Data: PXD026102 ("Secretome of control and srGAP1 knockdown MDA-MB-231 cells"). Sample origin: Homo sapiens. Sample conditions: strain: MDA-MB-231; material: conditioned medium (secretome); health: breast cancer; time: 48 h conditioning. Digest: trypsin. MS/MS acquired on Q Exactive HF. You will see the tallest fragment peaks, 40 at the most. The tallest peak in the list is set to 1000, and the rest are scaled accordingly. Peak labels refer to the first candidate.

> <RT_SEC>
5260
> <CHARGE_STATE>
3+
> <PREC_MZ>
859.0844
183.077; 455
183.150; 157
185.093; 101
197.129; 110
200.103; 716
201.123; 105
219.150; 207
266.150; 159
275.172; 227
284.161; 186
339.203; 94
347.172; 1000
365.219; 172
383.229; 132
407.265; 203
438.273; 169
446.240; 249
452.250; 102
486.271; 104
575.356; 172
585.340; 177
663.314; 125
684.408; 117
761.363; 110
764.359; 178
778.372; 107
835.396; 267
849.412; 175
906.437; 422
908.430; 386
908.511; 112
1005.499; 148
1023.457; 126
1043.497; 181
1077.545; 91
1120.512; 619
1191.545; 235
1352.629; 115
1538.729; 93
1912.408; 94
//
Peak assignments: 761.363: y5 | 908.430: y6 +F | 1023.457: y7 +D | 1120.512: y8 +P | 1191.545: y9 +A | 486.271: b5 | 585.340: b6 +V | 684.408: b7 +V | 1043.497: b10 +EDD | 339.203: int PAAV | 438.273: int PAAVV
Possible peptides: {"FPAAVVVEDDLEVAPDFFEYFR": "good"}
Modifications: none
Mass error: -0.2 ppm
Explained intensity: 27%
Bond coverage: 9 of 21
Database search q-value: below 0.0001
Protein match: Alpha-1,3-mannosyl-glycoprotein 2-beta-N-acetylglucosaminyltransferase (MGAT1, P26572)
Protein's organism: Homo sapiens